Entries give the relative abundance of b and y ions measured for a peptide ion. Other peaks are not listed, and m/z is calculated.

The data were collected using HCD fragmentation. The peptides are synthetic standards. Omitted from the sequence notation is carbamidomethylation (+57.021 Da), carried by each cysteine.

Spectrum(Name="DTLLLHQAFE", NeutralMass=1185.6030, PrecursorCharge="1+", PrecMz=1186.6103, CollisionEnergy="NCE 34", ions=[
    (148.060, 30, "y1"),
    (217.082, 90, "b2"),
    (295.129, 100, "y2"),
    (330.166, 750, "b3"),
    (366.166, 10, "y3"),
    (443.250, 1000, "b4"),
    (494.225, 110, "y4"),
    (556.334, 320, "b5"),
    (631.283, 730, "y5"),
    (693.393, 590, "b6"),
    (744.367, 140, "y6"),
    (821.452, 590, "b7"),
    (857.452, 50, "y7"),
    (892.489, 350, "b8"),
    (970.536, 20, "y8"),
    (1039.557, 120, "b9"),
    (1071.583, 40, "y9")
])

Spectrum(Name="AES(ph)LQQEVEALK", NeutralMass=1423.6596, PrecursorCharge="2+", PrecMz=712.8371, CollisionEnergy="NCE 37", ions=[
    (147.113, 670, "y1"),
    (201.087, 530, "b2"),
    (260.197, 580, "y2"),
    (331.234, 730, "y3"),
    (368.085, 230, "b3"),
    (460.277, 740, "y4"),
    (559.345, 560, "y5"),
    (688.388, 690, "y6"),
    (816.446, 1000, "y7"),
    (944.505, 750, "y8"),
    (1057.589, 170, "y9")
])

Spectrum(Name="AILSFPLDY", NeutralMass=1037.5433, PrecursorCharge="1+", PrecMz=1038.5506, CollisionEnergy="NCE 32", ions=[
    (182.081, 50, "y1"),
    (185.128, 400, "b2"),
    (297.108, 170, "y2"),
    (298.213, 170, "b3"),
    (385.245, 140, "b4"),
    (410.192, 90, "y3"),
    (507.245, 1000, "y4"),
    (532.313, 10, "b5"),
    (654.313, 150, "y5")
])

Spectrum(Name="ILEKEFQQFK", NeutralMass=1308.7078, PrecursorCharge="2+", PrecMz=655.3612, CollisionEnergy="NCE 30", ions=[
    (147.113, 450, "y1"),
    (227.175, 90, "b2"),
    (294.181, 530, "y2"),
    (422.240, 340, "y3"),
    (444.745, 80, "b7++"),
    (484.313, 120, "b4"),
    (508.774, 50, "b8++"),
    (550.298, 240, "y4"),
    (582.308, 60, "b9++"),
    (613.356, 170, "b5"),
    (697.367, 660, "y5"),
    (760.424, 200, "b6"),
    (826.409, 1000, "y6"),
    (888.483, 330, "b7"),
    (1016.541, 400, "b8"),
    (1163.609, 170, "b9")
])

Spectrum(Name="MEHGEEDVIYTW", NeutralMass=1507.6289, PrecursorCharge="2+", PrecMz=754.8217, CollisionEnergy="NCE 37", ions=[
    (205.097, 650, "y1"),
    (261.090, 10, "b2"),
    (306.145, 570, "y2"),
    (398.149, 300, "b3"),
    (414.645, 30, "b7++"),
    (455.171, 110, "b4"),
    (464.179, 10, "b8++"),
    (469.208, 10, "y3"),
    (584.213, 210, "b5"),
    (713.256, 160, "b6"),
    (828.283, 1000, "b7"),
    (927.351, 820, "b8"),
    (1040.435, 290, "b9"),
    (1203.499, 30, "b10")
])